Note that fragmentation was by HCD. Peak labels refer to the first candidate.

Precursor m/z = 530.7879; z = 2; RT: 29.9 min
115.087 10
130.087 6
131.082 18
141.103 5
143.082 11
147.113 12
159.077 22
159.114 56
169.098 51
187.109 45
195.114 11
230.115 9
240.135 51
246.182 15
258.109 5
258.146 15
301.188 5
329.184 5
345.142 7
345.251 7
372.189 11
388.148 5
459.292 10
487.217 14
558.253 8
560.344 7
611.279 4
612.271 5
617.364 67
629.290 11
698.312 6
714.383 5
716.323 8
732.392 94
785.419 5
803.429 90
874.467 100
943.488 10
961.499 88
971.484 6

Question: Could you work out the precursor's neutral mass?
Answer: It comes to 1059.561 Da, via (m/z − 1.00728) × 2.

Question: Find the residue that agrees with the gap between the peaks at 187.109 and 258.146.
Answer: The match is alanine (A): gap 71.037, residue mass 71.037.

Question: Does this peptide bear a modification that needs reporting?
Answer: Nope.

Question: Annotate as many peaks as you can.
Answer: 147.113 y1+ +K | 246.182 y2+ +V | 345.251 y3+ +V | 459.292 y4+ +N | 560.344 y5+ +T | 617.364 y6+ +G | 732.392 y7+ +D | 803.429 y8+ +A | 874.467 y9+ +A | 961.499 y10+ +S | 187.109 b2+ +VS | 258.146 b3+ +A | 329.184 b4+ +A | 716.323 b8+ | 130.087 y1-NH3+ | 714.383 y7-H2O+ | 785.419 y8-H2O+ | 943.488 y10-H2O+ | 169.098 b2-H2O+ | 240.135 b3-H2O+ | 698.312 b8-H2O+ | 159.114 a2+ | 301.188 a4+ | 115.087 AA-CO internal | 131.082 SA-CO internal | 143.082 AA internal | 159.077 SA internal | 230.115 SAA internal | 258.109 AAD internal | 345.142 SAAD internal | 372.189 GTNV internal | 388.148 DGTN internal

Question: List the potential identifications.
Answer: VSAADGTNVVK - 99%

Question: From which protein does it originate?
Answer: Rab-like protein 2A (RABL2A, Q9UBK7), residues 158 to 168; the same sequence is also encoded elsewhere (other genes: 1).

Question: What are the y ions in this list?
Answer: y1, y2, y3, y4, y5, y6, y7, y8, y9 and y10.

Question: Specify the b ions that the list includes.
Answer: b2, b3, b4 and b8.

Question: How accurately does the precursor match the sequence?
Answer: The computed m/z is 530.7853; the error is therefore +4.9 ppm.